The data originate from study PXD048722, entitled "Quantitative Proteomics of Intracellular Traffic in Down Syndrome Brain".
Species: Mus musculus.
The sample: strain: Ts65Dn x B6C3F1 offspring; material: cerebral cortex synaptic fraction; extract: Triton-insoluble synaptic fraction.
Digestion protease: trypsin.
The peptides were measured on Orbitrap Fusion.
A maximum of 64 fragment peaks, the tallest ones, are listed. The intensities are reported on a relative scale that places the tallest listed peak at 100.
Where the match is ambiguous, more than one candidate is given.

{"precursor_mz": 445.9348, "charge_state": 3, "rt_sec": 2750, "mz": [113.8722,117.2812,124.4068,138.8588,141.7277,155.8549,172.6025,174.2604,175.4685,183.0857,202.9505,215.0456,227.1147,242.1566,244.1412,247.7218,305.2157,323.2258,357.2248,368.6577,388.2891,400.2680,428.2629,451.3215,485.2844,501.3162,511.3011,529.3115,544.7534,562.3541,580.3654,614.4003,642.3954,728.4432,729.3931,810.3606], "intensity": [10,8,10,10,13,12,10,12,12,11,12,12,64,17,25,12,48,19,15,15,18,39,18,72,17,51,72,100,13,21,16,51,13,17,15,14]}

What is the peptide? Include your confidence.
SRLATLNEK(tmtpro)
Match probability: 99%

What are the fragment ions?
451.32 y1, 580.37 y2, 244.14 b2, 357.22 b3, 428.26 b4, 529.31 b5, 642.40 b6, 562.35 y2-H2O, 227.11 b2-NH3, 511.30 b5-H2O, 400.27 a4, 501.32 a5, 614.40 a6, 305.22 whole tag